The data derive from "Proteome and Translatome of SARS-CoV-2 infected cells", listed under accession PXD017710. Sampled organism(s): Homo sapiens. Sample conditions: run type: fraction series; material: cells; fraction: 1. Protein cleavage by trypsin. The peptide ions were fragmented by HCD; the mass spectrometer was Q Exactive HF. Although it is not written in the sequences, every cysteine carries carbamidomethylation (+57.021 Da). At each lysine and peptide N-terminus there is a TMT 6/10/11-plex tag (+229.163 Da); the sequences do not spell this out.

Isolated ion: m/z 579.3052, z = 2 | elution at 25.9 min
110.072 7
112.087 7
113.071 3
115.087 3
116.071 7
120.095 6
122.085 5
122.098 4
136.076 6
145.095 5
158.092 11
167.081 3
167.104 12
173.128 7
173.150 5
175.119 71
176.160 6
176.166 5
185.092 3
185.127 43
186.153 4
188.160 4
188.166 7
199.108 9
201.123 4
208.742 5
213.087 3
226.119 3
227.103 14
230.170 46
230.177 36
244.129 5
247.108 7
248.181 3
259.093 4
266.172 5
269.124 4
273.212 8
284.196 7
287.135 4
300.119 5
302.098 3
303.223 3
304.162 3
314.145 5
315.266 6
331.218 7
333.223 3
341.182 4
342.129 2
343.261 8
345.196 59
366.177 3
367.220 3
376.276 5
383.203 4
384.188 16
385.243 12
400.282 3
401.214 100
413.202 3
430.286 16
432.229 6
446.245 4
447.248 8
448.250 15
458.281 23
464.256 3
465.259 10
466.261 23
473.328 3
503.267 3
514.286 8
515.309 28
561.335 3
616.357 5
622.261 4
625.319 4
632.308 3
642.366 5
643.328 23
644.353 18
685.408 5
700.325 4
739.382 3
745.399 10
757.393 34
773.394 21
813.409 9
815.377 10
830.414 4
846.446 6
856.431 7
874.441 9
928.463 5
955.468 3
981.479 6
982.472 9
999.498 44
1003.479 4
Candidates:
- DLPSDPER - 99%
Intensity explained: 40%
Cleavages seen: 6 of 7
Protein's organism: Homo sapiens
Peak annotations: 112.087 -> imm(R-NH3), 158.092 -> y(1)-NH3, 175.119 -> y(1), 230.170 -> whole tag, 287.135 -> y(2)-NH3, 300.119 -> int. PSD, 304.162 -> y(2), 342.129 -> int. DPE, 345.196 -> b(1), 383.203 -> y(3)-H2O, 384.188 -> y(3)-NH3, 401.214 -> y(3), 413.202 -> int. LPSD, 430.286 -> a(2), 458.281 -> b(2), 642.366 -> b(4), 700.325 -> y(6), 739.382 -> b(5)-H2O, 757.393 -> b(5), 813.409 -> y(7)